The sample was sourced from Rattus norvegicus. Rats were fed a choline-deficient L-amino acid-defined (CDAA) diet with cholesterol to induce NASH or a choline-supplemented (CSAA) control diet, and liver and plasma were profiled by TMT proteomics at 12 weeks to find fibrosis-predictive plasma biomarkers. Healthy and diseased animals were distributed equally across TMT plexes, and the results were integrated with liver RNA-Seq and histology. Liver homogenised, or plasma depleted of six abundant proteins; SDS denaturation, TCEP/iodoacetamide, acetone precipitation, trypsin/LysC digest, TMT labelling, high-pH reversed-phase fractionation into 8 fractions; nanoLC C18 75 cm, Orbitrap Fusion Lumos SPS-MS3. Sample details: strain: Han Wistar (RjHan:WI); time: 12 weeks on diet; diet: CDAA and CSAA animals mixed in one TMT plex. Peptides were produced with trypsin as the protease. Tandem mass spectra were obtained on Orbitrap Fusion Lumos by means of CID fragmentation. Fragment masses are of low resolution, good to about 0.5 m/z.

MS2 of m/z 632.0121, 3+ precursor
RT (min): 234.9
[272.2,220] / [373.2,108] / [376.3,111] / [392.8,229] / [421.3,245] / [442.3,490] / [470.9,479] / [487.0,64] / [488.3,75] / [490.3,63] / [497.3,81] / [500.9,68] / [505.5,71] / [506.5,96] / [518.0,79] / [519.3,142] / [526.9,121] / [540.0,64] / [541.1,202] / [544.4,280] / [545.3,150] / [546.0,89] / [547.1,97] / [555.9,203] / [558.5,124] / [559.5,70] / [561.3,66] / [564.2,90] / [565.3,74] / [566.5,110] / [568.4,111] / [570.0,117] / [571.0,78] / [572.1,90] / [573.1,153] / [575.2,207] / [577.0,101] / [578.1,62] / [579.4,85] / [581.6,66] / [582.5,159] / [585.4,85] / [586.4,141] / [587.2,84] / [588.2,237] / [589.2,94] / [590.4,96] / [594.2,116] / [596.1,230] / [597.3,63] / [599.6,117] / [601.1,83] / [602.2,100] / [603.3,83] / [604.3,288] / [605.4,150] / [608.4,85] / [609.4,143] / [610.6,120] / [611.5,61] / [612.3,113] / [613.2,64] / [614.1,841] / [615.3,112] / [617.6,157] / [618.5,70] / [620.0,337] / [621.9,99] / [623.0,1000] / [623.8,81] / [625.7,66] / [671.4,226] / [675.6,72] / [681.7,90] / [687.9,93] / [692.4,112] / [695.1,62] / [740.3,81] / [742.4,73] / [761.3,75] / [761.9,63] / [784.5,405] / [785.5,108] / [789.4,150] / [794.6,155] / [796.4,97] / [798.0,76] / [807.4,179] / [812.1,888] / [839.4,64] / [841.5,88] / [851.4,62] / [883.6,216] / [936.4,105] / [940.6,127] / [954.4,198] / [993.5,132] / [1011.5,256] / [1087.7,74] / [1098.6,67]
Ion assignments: 272.2 is y2; 373.2 is y3; 692.4 is y6; 807.4 is y7; 954.4 is y8; 1011.5 is y9; 506.5 is y9²⁺; 555.9 is y10²⁺; 612.3 is y11²⁺; 671.4 is b5; 784.5 is b6; 883.6 is b7; 442.3 is b7²⁺; 940.6 is b8; 470.9 is b8²⁺; 1087.7 is b9; 544.4 is b9²⁺; 675.6 is b11²⁺; 812.1 is b14²⁺; 785.5 is b6 M+1
Matches:
1. [+229.1629]-GISALIVGFDFDGTPR, 99%
Mods: a TMT 6/10/11-plex tag on the N-terminus
Formula: C84[13C]4H137N20[15N]O25
Calculated mass: 1893.0199 Da
Precursor mass error: -2.9 ppm
Bonds covered: 9 of 15
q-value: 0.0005
Termini: one end was not made by the enzyme